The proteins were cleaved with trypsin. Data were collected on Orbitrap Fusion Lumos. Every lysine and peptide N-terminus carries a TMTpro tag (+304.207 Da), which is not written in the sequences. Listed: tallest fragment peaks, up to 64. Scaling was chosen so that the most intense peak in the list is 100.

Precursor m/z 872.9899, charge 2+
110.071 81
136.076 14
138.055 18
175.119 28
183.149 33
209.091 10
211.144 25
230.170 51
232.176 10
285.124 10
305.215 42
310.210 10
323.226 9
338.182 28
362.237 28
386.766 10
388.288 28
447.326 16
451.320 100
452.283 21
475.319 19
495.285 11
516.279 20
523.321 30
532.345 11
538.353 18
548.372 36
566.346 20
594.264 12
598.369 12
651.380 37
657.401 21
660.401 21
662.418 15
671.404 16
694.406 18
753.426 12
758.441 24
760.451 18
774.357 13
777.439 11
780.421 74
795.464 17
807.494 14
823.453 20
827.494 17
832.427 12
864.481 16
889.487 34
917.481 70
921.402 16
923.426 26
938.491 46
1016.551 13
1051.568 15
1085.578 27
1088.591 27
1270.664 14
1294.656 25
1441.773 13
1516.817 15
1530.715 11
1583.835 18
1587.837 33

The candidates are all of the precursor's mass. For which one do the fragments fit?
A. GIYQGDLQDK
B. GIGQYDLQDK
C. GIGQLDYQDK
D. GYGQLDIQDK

Option B: GIGQYDLQDK. Matching the b and y ions to the spectrum gives 11 for A, 14 for B, 11 for C and 9 for D.

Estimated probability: 99%
Peak identities:
451.320,y1+
566.346,y2+
694.406,y3+
807.494,y4+
1085.578,y6+
1270.664,y8+
362.237,b1+
475.319,b2+
532.345,b3+
660.401,b4+
823.453,b5+
938.491,b6+
1051.568,b7+
1294.656,b9+
447.326,a2+
795.464,a5+
864.481,prec-NH3++
136.076,imm Y
305.215,whole tag